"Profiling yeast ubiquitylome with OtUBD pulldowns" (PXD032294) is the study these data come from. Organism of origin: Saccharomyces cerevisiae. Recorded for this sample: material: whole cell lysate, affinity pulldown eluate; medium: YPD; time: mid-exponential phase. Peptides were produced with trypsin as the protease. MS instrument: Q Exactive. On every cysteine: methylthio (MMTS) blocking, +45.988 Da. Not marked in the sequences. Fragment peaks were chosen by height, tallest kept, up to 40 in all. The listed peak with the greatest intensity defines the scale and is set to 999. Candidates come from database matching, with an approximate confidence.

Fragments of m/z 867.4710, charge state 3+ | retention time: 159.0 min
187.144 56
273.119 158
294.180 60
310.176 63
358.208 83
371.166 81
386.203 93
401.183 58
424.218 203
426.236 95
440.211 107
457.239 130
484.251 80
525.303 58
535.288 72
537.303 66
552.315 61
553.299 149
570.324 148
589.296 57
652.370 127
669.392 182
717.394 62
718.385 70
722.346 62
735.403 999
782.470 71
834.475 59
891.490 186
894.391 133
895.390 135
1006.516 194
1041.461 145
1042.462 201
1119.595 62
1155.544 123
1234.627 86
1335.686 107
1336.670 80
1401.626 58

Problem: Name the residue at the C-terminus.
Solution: Lysine (K).

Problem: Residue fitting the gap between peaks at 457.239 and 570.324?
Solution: The separation is 113.085, consistent with leucine or isoleucine (L/I) at residue mass 113.084.

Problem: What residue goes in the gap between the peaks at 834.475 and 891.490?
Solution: Observed difference: 57.015. Matching residue: glycine (G). Residue mass: 57.021.

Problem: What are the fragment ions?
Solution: b3 273.119, y2 310.176, a4 358.208, internal-NQQ 371.166, b4 386.203, y3 424.218, internal-PTIN 426.236, b5-NH3 440.211, b5 457.239, internal-INQQ 484.251, y4 537.303, b6-H2O 552.315, b6-NH3 553.299, b6 570.324, internal-PTINY 589.296, b7-NH3 652.370, b7 669.392, y6-H2O 717.394, y6 735.403, b8 782.470, y7 834.475, y8 891.490, y9 1006.516, y10 1119.595, y11 1234.627, y12 1335.686

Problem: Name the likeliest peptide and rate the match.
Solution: TGNIALVINQQLTDLDGVPTINYK (prob. 0.99)

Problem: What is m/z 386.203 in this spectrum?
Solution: Assignment for m/z 386.203: b4, i.e. the first 4 residues (TGNI), charge 1+.